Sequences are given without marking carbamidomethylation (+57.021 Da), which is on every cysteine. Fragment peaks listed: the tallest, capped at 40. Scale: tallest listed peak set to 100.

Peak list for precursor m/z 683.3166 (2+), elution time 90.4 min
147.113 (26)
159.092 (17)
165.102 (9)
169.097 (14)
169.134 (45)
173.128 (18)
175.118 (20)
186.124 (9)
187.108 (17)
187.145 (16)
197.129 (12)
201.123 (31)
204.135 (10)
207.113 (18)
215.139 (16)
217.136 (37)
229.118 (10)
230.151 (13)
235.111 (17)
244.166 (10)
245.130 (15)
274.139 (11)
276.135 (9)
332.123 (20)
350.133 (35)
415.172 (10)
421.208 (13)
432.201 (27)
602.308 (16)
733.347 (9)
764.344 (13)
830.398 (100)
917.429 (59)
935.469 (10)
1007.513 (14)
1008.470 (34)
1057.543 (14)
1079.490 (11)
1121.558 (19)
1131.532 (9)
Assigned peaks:
169.097,int(VS-H2O)
175.118,y1
187.108,int(VS)
207.113,a2
235.111,b2
332.123,b3-H2O
350.133,b3
415.172,y3-NH3
432.201,y3
602.308,y5
733.347,y6
830.398,y7
917.429,y8
1131.532,y10
Peptide: FSDVSPMGLPCR
Confidence in the match: very strong, 99%
Other contenders: none close
Precursor mass error: -2.2 ppm | Explained intensity: 46% | Cleavages seen: 8 of 11 | From protein: Cytochrome P450 2B3 (Cyp2b3, P13107) | Order not fixed by the main ion series: F1-S2, G8-L9, P10-C11

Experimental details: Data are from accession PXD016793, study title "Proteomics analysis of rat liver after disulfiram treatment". The sample was obtained from Rattus norvegicus. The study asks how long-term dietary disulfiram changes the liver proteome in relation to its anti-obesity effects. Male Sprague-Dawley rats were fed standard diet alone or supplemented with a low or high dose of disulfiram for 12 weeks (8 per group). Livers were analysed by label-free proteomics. Sample details: strain: Sprague-Dawley; material: liver; treatment: disulfiram; dose: 100 mg/kg body weight; medium: standard diet; time: 12 weeks. The proteins underwent trypsin digestion. Note that the data were acquired on Q Exactive with HCD fragmentation.